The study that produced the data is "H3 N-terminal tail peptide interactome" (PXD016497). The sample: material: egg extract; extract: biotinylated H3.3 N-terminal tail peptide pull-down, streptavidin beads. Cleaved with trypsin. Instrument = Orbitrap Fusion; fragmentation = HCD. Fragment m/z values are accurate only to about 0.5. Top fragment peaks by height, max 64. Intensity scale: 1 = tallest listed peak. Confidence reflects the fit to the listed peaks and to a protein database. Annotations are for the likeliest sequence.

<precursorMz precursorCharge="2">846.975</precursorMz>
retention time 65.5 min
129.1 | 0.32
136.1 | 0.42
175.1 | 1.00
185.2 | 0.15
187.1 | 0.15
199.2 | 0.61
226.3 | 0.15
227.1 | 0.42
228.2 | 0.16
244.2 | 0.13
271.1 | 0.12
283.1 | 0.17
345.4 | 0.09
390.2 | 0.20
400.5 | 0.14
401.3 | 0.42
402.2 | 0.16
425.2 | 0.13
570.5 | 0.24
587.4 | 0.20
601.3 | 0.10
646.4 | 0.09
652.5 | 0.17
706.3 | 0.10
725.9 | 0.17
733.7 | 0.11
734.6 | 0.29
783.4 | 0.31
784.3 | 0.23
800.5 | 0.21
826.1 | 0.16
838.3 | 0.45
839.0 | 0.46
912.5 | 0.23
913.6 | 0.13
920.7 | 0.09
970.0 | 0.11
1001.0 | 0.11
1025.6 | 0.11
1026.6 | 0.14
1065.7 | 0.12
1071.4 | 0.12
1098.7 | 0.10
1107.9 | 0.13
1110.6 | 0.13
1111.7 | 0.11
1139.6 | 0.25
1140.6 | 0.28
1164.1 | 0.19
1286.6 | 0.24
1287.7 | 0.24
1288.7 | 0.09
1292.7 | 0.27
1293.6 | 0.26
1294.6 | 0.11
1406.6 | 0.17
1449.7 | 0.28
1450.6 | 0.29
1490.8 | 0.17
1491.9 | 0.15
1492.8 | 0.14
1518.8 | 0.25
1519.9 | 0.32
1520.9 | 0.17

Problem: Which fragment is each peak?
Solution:
136.1 → imm(Y)
175.1 → y1
199.2 → a2
227.1 → b2
271.1 → y2-NH3
390.2 → b3
401.3 → y3
587.4 → y5
652.5 → y11++
783.4 → y7-NH3
800.5 → y7
838.3 → parent-H2O++
912.5 → y8-NH3
913.6 → y8-NH3 iso1
1025.6 → y9-NH3
1139.6 → y10-NH3
1286.6 → y11-NH3
1287.7 → y11-NH3 iso1
1292.7 → b11
1293.6 → b11 iso1
1490.8 → a13
1518.8 → b13

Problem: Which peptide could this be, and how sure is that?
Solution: LIYFNLEGRGEILR
Confidence: firm